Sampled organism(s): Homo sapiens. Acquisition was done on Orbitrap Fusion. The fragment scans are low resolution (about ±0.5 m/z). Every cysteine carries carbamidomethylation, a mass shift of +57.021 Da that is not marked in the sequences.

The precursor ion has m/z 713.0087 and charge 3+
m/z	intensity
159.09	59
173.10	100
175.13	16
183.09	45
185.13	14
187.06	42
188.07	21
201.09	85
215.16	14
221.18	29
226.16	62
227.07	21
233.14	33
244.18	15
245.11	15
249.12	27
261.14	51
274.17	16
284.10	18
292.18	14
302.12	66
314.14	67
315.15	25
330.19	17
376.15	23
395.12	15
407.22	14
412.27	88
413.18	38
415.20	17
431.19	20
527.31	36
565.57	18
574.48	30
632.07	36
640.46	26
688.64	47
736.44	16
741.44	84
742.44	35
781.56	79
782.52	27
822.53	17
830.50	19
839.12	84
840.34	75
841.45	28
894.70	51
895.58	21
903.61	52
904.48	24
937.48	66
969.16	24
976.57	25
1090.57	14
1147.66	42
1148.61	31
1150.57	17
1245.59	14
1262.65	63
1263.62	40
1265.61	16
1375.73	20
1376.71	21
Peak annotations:
ion	m/z
a_2	173.10
y_3	412.27
b_2	201.09
y_15^2	839.12
y_6	741.44
y_14^2	781.56
b_3-18	314.14
y_11	1262.65
y_2	226.16
imm. W	159.09
y_16^2	903.61
y_12^2	688.64
b_2-18	183.09
y_10	1147.66
y_11 M+1	1263.62
y_11^2	632.07
y_4	527.31
y_6 M+1	742.44
y_10 M+1	1148.61
y_10^2	574.48
y_5 or b_12-18^2	640.46
y_8	976.57
y_17^2	969.16
y_12 M+1	1376.71
y_12	1375.73
y_10-18^2	565.57
y_7-18	822.53
y_9	1090.57
Assignment: EAMEDGEIDGNK[Label:13C(6)15N(2)]VTLDWAK[Label:13C(6)15N(2)] - 0.99
Modified residues: a heavy SILAC label on K12 and a heavy SILAC label on K19
Calculated mass: 2136.0016 Da
Bond coverage: 13 of 18
Protein match: Nucleolin (NCL, P19338)
Residues whose order the peaks leave open: E1-A2, G6-E7, K12-V13, T14-L15, A18-K19